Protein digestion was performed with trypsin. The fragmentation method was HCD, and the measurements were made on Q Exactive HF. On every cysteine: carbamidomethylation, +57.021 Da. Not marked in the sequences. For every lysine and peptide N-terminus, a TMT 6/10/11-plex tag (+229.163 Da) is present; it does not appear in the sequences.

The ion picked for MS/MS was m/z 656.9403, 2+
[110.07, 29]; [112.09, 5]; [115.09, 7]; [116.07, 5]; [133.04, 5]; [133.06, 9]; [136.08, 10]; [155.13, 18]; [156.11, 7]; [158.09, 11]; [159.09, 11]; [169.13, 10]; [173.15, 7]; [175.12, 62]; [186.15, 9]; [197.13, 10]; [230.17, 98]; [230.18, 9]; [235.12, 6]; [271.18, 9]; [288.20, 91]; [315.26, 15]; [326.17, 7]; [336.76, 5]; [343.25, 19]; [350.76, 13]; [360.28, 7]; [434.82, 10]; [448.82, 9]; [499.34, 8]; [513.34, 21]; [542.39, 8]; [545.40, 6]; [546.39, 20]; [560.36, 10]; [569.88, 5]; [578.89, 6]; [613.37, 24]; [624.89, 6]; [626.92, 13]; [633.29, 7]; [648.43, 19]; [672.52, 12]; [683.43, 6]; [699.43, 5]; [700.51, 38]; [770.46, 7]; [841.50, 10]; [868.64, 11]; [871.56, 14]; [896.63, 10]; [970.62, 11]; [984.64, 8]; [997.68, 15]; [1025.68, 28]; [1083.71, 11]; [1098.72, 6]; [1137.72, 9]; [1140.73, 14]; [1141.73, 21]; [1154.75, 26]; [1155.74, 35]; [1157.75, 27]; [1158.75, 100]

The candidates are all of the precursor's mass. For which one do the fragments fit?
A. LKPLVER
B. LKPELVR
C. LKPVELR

Answer: C

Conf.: very likely
What each peak is:
112.09 immonium R-NH3
158.09 y1-NH3
175.12 y1
230.17 intact tag
271.18 y2-NH3
288.20 y2
315.26 a1
326.17 internal PVE
343.25 b1
448.82 b4 2+
513.34 b5 2+
569.88 b6 2+
613.37 y5
648.43 parent-NH3 2+
672.52 a2
683.43 internal KPVE
700.51 b2
868.64 a4
896.63 b4
970.62 y6
997.68 a5
1025.68 b5